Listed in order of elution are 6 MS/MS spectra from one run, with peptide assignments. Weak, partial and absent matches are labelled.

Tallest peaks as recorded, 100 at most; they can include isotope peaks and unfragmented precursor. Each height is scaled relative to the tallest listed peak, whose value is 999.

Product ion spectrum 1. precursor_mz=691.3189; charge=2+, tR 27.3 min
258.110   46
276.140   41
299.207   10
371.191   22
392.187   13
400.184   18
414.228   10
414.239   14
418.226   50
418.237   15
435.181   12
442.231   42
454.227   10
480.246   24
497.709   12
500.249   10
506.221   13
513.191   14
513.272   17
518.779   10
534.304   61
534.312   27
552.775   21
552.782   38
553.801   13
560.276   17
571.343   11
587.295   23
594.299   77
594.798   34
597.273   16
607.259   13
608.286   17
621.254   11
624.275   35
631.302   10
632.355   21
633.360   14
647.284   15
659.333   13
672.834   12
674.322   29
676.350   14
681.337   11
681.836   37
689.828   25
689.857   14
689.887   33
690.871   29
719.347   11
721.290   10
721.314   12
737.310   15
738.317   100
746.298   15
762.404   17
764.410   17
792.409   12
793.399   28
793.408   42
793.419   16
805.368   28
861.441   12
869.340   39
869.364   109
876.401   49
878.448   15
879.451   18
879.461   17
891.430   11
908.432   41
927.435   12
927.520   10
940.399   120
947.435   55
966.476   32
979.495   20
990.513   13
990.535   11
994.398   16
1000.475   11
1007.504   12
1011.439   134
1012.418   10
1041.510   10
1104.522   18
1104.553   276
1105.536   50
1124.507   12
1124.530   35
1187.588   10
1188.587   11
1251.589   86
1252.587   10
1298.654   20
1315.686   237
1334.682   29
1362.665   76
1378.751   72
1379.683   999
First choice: AN(+0.98)ALAAMNNSM(+15.99)TR (high, 95%)
Chemical formula: C53H92N18O21S2
Calculated monoisotopic mass: 1380.6126 Da
Measured neutral mass: 1380.623 Da
Stretches of unproven order: A1-A3, N9-R13
Explained peaks:
624.275 → y5
738.317 → y6
869.364 → y7
435.181 → y7²⁺
940.399 → y8
1011.439 → y9
506.221 → y9²⁺
1124.507 → y10
258.110 → b3
371.191 → b4
442.231 → b5
513.272 → b6
560.276 → y5-CH4SO
607.259 → y5-NH3
674.322 → y6-CH4SO
721.290 → y6-NH3
805.368 → y7-CH4SO
876.401 → y8-CH4SO
947.435 → y9-CH4SO
994.398 → y9-NH3
497.709 → y9-NH3²⁺
647.284 → y12-NH3²⁺

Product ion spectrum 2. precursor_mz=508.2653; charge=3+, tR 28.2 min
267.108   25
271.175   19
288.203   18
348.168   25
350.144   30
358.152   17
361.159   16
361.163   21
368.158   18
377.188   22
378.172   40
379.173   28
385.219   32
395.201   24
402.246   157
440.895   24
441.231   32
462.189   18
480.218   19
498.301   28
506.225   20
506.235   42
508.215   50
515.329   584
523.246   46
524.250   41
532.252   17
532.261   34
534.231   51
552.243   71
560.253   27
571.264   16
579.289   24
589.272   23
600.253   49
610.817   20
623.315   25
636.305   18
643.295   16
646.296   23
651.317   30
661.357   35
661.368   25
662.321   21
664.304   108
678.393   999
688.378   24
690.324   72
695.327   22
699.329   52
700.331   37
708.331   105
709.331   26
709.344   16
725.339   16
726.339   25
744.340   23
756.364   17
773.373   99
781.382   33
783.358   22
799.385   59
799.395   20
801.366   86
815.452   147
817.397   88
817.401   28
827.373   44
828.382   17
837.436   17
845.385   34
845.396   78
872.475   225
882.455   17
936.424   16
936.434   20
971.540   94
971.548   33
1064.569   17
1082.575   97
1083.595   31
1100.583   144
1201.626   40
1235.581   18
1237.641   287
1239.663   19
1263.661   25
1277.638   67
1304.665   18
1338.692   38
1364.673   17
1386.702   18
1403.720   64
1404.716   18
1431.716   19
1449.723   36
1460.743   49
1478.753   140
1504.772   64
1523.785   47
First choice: TT(-18.01)THEVGHYLNLR (low, 40%); T(-18.01)TTHEVGHYLNLR (very low, 35%); TTT(-18.01)HEVGHYLNLR (very low, 15%)
Measured neutral mass: 1521.774 Da
Explained peaks for the leading candidate:
288.203 → y2
402.246 → y3
515.329 → y4
678.393 → y5
815.452 → y6
872.475 → y7
971.540 → y8
1100.583 → y9
1237.641 → y10
1338.692 → y11
552.243 → b5
708.331 → b7
845.385 → b8
1235.581 → b11
271.175 → y2-NH3
385.219 → y3-NH3
498.301 → y4-NH3
661.368 → y5-NH3
1082.575 → y9-H2O
610.817 → y10-NH3²⁺
1403.720 → y12-H2O
534.231 → b5-H2O
690.324 → b7-H2O
827.373 → b8-H2O
524.250 → a5
817.397 → a8
267.108 → internal HE
350.144 → internal THE-H2O
358.152 → internal GHY
368.158 → internal THE
709.331 → b7+i
828.382 → b8-H2O+i
1404.716 → y12-H2O+i

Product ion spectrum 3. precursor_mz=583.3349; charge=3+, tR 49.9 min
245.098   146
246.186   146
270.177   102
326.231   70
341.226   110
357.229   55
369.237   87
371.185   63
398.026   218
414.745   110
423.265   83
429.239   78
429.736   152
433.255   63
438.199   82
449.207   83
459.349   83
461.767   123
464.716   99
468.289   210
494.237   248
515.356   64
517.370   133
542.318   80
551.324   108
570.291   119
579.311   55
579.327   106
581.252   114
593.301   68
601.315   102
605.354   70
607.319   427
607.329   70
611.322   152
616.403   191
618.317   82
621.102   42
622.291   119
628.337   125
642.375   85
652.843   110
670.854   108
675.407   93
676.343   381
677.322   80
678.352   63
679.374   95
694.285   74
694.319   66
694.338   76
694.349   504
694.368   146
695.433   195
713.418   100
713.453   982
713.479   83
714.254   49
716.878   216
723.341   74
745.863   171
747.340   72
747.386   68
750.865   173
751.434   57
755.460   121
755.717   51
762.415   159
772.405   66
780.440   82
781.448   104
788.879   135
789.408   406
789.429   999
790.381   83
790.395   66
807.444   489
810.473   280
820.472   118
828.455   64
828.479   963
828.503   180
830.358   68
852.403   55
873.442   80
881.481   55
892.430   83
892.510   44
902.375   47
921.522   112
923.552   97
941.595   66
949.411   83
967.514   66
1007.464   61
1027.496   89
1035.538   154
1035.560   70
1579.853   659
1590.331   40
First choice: NIQ(+0.98)HISIIDPTGIVVK (low, 45%); N(+0.98)IQHISIIDPTGIVVK (low, 40%); N(+0.98)IQHLSIIDPTGIVVK (very low, 10%)
Measured neutral mass: 1746.983 Da
Explained peaks for the leading candidate:
515.356 → y5
616.403 → y6
713.453 → y7
357.229 → y7²⁺
828.479 → y8
414.745 → y8²⁺
494.237 → b4
607.319 → b5
694.349 → b6
807.444 → b7
1035.538 → b9
695.433 → y7-H2O
810.473 → y8-H2O
923.552 → y9-H2O
676.343 → b6-H2O
677.322 → b6-NH3
789.429 → b7-H2O
790.395 → b7-NH3
579.327 → a5

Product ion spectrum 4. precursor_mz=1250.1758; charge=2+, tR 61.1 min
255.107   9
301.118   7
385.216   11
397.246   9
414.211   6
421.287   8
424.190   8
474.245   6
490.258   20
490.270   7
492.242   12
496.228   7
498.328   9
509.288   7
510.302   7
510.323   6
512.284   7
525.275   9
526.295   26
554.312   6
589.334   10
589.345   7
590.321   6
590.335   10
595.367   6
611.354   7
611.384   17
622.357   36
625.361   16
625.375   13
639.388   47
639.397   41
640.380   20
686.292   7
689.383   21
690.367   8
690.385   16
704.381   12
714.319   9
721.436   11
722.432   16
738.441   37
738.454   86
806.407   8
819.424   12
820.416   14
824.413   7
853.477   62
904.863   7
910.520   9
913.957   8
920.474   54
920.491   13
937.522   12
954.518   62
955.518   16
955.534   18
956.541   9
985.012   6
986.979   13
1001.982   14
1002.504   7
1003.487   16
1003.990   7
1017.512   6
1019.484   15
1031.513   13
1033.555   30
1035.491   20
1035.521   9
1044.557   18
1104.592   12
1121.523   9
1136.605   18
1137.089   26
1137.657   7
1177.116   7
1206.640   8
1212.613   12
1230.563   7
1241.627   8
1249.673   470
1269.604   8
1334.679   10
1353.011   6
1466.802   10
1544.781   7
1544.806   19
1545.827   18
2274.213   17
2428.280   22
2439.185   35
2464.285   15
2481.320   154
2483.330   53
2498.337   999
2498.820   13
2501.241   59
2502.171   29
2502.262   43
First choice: LINANIVDTPLETAITQ(+0.98)TVNGTAK with an M+1 precursor (high, 90%)
Chemical formula: C108H184N28O39
Calculated monoisotopic mass: 2497.3275 Da
Measured neutral mass: 2498.337 Da (M+1 peak)
Stretches of unproven order: N3-N5, P10-L11, E12-T13, N20-K24
Explained peaks:
490.258 → y5
589.334 → y6
690.367 → y7
819.424 → y8
920.474 → y9
1033.555 → y10
1104.592 → y11
1334.679 → y13
1544.806 → y15
1136.605 → y22²⁺
526.295 → b5
639.388 → b6
738.454 → b7
853.477 → b8
954.518 → b9
1035.521 → y20-NH3²⁺
622.357 → b6-NH3
721.436 → b7-NH3
1249.673 → precursor²⁺
2498.337 → precursor
625.361 → internal PLETAI
590.335 → y6+i
955.518 → b9+i

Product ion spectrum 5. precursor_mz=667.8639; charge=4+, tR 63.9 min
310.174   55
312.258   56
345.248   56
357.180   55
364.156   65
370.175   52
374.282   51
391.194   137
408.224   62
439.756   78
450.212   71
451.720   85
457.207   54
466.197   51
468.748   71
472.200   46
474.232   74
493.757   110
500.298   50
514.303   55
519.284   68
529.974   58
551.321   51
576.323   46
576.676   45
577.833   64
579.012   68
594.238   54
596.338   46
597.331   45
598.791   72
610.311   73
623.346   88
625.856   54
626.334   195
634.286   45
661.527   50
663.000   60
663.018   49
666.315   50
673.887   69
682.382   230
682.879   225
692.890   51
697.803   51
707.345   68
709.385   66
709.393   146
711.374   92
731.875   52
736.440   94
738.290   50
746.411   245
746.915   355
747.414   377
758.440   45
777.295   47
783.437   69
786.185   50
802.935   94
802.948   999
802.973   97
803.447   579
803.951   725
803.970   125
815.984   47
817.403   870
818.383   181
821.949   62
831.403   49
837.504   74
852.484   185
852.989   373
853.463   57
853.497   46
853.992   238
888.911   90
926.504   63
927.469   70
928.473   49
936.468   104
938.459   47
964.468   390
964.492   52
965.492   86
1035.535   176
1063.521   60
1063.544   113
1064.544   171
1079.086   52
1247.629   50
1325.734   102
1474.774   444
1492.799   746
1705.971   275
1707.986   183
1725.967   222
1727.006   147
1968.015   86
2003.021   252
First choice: KAVNTSTDFVIQLDNAIKNSYVVK with an M+1 precursor (moderate, 75%)
Measured neutral mass: 2667.426 Da (M+1 peak)
Explained peaks:
345.248 → y3
709.385 → y6
682.382 → y12²⁺
746.411 → y13²⁺
802.948 → y14²⁺
852.484 → y15²⁺
514.303 → b5
817.403 → b8
964.468 → b9
1063.544 → b10
1474.774 → y13-NH3
474.232 → b9-NH3²⁺
682.879 → y12²⁺+i
746.915 → y13²⁺+i
747.414 → y13²⁺+2i
803.447 → y14²⁺+i
803.951 → y14²⁺+2i
852.989 → y15²⁺+i
853.497 → y15²⁺+2i
1064.544 → b10+i

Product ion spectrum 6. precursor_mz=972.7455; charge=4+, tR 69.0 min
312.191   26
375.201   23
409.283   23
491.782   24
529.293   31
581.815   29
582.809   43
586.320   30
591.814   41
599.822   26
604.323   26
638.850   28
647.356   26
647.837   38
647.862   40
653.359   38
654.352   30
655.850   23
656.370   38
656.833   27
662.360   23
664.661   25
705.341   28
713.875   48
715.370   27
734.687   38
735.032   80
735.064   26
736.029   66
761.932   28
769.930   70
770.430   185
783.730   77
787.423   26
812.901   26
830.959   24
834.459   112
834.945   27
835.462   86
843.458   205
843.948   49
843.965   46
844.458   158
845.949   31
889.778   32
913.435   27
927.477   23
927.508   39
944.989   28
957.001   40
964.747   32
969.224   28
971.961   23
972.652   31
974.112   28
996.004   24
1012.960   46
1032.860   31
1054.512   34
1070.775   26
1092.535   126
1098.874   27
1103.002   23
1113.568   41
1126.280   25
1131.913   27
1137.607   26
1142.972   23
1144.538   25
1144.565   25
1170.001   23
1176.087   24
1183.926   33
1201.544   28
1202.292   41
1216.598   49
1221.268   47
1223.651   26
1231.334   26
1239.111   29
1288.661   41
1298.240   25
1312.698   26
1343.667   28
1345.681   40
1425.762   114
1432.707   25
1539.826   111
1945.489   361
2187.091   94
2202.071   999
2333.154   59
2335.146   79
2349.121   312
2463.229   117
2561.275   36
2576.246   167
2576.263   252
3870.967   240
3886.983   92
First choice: LIN(+0.98)DTKDPITSINLFPNPVIDILHVTNM(+15.99)TSEDYK (very low, 25%); LINDTKDPITSIN(+0.98)LFPNPVIDILHVTNM(+15.99)TSEDYK (very low, 15%)
Measured neutral mass: 3886.953 Da
Explained peaks for the leading candidate:
996.004 → y17²⁺
2202.071 → y19
734.687 → y19³⁺
2349.121 → y20
783.730 → y20³⁺
2576.263 → y22
1288.661 → y22²⁺
1144.565 → y30³⁺
1221.268 → y32³⁺
1312.698 → b12
713.875 → b13²⁺
1539.826 → b14
770.430 → b14²⁺
843.948 → b15²⁺
1092.535 → y19-H2O²⁺
647.837 → b12-H2O²⁺
834.945 → b15-H2O²⁺
312.191 → internal PIT
375.201 → internal NLF

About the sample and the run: Organism(s): Chryseobacterium nematophagum. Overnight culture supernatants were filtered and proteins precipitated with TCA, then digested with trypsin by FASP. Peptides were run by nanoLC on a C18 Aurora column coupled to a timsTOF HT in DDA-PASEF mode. Sample details: material: culture supernatant (secreted proteins); genotype: wild type; time: overnight culture; extract: TCA precipitation. Digested with trypsin. These spectra were measured on timsTOF HT.